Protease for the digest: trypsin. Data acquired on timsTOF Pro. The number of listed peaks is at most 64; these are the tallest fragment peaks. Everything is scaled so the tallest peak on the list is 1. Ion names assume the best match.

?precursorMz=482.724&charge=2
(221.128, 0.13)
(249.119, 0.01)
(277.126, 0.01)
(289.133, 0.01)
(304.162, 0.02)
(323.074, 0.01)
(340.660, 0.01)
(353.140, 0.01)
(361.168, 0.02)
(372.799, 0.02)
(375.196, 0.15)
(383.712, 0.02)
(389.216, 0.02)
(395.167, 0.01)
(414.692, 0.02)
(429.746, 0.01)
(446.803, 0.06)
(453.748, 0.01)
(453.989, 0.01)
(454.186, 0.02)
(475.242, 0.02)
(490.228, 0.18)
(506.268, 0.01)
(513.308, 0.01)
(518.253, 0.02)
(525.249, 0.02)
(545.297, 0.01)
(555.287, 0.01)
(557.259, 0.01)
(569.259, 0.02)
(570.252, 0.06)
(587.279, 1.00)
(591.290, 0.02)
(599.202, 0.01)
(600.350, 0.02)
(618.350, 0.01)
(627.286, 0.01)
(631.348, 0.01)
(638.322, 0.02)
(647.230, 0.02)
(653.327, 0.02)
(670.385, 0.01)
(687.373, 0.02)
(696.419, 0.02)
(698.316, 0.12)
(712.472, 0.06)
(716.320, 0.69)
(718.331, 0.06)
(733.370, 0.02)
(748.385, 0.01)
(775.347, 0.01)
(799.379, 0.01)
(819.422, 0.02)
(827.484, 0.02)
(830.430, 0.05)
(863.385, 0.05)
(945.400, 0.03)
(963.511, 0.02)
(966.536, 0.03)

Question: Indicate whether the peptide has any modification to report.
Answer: Negative.

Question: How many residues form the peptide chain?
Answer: A total of 8 residues.

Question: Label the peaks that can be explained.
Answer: 304.162 [y2 +ER], 375.196 [y3 +A], 490.228 [y4 +D], 587.279 [y5 +P], 716.320 [y6 +E], 863.385 [y7 +F], 249.119 [b2 +TF], 569.259 [y5-H2O], 570.252 [y5-NH3], 698.316 [y6-H2O], 221.128 [a2]

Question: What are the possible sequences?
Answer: TFEPDAER (very high, 99%)

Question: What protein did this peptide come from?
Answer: Ring-1,2-phenylacetyl-CoA epoxidase subunit PaaE (SAMN05444388_101898, A0A1M5HKE0), residues 104 to 111; it is shared, with other genes numbering 1.